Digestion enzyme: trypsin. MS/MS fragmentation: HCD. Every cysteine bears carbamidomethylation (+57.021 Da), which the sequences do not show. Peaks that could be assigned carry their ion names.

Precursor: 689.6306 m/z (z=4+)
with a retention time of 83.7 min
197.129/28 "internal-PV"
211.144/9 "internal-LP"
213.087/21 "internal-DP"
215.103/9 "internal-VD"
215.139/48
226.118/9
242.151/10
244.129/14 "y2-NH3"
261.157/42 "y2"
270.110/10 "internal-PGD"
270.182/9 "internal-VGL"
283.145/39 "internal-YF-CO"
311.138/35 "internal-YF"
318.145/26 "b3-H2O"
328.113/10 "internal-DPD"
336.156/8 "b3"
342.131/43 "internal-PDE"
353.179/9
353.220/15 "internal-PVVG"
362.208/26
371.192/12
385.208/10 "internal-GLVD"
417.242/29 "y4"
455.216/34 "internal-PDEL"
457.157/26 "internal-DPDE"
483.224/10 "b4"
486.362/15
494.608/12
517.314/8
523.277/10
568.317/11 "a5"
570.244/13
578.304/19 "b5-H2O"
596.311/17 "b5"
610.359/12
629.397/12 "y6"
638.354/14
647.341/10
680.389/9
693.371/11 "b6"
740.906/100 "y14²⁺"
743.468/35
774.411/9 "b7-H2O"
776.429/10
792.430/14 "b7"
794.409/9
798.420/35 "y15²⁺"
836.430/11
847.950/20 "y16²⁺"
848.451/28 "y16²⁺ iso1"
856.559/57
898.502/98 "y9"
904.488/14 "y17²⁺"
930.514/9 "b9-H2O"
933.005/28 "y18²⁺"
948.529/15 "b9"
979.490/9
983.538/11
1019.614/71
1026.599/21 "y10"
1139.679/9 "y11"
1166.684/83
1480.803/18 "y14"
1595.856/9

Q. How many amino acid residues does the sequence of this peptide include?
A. The peptide has 26 residues.

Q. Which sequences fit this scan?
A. ATYFLPVVGLVDPDELKPGDLVGVNK
P(correct): 0.99

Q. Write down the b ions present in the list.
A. b3, b4, b5, b6, b7 and b9.